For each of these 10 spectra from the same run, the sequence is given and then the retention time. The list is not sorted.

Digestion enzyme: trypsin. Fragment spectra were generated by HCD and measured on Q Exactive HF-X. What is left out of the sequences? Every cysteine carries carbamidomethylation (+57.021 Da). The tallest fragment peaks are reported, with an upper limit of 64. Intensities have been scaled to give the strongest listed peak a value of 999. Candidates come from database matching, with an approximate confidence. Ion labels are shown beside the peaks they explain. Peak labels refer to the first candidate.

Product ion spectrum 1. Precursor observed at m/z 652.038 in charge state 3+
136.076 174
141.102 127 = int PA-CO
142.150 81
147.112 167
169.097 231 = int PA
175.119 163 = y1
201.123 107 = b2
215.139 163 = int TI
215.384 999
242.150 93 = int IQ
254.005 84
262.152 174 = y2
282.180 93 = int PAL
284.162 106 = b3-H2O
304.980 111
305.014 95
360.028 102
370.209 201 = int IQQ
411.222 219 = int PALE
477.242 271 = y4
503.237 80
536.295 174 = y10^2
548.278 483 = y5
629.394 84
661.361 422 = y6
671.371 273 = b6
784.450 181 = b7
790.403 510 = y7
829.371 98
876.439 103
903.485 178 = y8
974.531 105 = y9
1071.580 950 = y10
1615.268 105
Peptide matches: {"ISTIQQIVPALELANTSR": "confident"}
Eluted at 87.3 min

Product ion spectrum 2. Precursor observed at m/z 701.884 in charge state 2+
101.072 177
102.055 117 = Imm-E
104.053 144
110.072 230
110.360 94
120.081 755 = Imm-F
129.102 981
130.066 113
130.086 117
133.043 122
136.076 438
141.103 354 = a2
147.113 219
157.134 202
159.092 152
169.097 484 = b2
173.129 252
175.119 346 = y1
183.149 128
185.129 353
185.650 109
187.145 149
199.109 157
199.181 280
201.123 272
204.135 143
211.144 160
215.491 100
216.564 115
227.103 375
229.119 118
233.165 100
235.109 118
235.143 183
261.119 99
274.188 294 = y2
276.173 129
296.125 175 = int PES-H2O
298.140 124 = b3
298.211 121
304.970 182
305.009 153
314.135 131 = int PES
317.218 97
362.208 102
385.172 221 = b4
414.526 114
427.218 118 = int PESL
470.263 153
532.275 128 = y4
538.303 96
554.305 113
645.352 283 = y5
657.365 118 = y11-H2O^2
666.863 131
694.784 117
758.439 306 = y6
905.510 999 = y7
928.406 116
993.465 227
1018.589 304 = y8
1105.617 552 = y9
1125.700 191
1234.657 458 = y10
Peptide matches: {"APESLFLLEEVR": "confident"}
Eluted at 83.3 min

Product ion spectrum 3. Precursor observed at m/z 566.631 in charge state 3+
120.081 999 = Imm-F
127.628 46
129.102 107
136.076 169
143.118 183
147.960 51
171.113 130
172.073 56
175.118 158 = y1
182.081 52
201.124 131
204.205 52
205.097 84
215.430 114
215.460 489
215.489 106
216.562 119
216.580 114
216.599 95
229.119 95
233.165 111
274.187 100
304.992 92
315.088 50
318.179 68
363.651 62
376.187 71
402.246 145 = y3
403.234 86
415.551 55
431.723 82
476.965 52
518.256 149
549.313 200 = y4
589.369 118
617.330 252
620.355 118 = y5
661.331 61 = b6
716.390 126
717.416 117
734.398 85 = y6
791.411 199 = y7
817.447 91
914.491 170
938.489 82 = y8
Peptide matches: {"QFQSLGVFGNAFLNR": "confident"}
Eluted at 86.6 min

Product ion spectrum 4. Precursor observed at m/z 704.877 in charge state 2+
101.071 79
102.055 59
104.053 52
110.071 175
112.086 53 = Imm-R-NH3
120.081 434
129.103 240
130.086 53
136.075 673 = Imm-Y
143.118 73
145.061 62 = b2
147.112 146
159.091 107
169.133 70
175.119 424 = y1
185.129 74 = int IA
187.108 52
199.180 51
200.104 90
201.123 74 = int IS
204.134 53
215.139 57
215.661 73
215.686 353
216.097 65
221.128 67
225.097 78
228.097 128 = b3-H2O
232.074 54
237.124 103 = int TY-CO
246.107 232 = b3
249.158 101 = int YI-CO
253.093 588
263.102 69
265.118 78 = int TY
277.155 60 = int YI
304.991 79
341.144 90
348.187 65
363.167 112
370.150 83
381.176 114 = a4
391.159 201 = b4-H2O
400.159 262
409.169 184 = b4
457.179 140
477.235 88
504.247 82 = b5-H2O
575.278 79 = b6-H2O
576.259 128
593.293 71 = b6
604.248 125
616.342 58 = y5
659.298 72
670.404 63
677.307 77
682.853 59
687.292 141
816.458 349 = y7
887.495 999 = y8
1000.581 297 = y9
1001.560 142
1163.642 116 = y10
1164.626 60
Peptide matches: {"SGTYIAISNLVDR": "confident"}
Eluted at 71.1 min

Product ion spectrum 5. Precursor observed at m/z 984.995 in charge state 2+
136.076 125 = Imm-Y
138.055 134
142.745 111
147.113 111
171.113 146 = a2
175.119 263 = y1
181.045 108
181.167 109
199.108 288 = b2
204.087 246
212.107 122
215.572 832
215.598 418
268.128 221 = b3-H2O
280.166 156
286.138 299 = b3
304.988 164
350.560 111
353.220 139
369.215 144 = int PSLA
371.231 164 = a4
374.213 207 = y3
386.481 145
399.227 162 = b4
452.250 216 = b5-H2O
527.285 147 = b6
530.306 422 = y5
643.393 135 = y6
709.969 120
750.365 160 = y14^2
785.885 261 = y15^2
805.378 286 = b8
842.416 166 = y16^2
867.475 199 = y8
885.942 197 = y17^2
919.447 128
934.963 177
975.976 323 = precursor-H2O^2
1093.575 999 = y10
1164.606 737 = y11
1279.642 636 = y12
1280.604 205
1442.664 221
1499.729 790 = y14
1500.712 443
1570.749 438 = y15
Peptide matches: {"TPSLAGYDAPESHIGVAQR": "confident"}
Eluted at 54.1 min

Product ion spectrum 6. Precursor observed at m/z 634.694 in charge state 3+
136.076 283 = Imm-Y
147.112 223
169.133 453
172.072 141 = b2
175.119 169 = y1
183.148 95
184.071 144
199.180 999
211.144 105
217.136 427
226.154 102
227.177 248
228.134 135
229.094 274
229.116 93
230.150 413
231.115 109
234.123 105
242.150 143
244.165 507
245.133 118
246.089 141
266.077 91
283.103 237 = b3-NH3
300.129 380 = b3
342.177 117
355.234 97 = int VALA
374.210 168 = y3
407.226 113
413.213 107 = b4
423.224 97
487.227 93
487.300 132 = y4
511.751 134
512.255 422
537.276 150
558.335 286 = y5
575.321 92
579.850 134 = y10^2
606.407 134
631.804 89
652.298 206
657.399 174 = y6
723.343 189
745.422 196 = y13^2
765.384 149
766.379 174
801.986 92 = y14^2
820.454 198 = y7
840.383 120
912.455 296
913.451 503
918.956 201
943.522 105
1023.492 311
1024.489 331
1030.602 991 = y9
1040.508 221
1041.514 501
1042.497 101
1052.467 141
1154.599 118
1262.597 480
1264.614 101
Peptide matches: {"NGQIVMTKPLYVALAQR": "confident"}
Eluted at 71.1 min

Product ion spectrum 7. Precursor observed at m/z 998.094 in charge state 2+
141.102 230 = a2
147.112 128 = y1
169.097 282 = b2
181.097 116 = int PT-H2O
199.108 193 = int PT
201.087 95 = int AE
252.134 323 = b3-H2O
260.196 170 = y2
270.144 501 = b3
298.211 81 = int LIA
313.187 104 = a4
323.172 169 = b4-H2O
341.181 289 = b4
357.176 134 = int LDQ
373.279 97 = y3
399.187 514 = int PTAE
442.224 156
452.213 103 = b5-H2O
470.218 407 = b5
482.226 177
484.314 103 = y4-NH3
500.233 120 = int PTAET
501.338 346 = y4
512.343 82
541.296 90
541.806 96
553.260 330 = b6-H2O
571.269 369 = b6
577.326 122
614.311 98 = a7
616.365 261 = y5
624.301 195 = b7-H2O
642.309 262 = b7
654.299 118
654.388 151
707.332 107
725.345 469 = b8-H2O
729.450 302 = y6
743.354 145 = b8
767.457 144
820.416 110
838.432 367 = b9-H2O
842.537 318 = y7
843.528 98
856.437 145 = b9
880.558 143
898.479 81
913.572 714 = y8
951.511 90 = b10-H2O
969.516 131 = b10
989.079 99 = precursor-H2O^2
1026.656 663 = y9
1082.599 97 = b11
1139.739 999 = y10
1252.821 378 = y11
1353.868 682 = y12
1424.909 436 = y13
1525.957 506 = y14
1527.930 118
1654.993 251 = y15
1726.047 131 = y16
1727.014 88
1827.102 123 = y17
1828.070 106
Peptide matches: {"APTAETATILIALLDQLIK": "confident"}
Eluted at 97.3 min

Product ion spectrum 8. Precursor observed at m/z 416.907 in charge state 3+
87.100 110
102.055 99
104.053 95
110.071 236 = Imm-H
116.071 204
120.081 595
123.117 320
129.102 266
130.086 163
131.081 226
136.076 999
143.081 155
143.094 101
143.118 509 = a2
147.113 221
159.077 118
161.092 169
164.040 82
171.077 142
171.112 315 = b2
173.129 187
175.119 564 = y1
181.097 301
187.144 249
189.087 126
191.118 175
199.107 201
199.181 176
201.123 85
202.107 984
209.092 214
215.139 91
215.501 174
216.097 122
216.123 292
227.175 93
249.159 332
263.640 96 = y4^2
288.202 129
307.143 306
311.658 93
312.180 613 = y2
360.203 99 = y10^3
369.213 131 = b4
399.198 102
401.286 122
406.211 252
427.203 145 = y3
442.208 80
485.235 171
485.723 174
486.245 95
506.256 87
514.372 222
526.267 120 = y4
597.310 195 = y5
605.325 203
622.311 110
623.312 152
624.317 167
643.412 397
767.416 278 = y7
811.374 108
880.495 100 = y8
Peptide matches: {"VAPTIGIAVDHR": "confident"}
Eluted at 50.0 min

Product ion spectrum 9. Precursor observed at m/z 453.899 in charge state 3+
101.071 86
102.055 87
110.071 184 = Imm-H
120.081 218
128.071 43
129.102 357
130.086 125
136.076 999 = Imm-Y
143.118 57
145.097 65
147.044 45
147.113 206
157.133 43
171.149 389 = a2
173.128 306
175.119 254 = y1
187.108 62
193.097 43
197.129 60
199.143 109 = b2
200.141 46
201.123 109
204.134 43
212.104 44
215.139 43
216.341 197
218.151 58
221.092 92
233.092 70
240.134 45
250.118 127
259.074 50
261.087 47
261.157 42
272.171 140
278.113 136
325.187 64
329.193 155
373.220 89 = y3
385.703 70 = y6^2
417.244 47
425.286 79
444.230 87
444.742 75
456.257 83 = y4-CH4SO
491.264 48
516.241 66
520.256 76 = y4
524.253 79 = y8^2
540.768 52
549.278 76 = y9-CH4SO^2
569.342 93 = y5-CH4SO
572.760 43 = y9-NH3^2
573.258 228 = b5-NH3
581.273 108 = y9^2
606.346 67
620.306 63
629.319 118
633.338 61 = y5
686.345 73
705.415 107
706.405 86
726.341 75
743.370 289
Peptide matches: {"VVNYNHIM[Oxidation]PTR": "confident"}
Eluted at 35.1 min

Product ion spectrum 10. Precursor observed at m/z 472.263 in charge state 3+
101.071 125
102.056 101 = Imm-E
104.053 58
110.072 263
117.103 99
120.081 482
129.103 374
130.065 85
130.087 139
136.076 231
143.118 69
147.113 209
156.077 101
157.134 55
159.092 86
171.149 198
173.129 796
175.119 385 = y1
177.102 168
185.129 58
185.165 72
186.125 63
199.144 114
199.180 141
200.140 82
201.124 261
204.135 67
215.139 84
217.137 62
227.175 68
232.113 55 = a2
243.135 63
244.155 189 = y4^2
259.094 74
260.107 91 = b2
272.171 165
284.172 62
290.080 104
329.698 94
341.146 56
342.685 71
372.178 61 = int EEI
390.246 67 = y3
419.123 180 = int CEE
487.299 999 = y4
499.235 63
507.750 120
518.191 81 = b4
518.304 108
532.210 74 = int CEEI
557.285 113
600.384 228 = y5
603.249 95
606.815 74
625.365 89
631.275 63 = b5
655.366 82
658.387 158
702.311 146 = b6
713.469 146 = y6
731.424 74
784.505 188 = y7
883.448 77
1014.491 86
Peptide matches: {"VCEEIAIIPSKR": "confident"}
Eluted at 52.7 min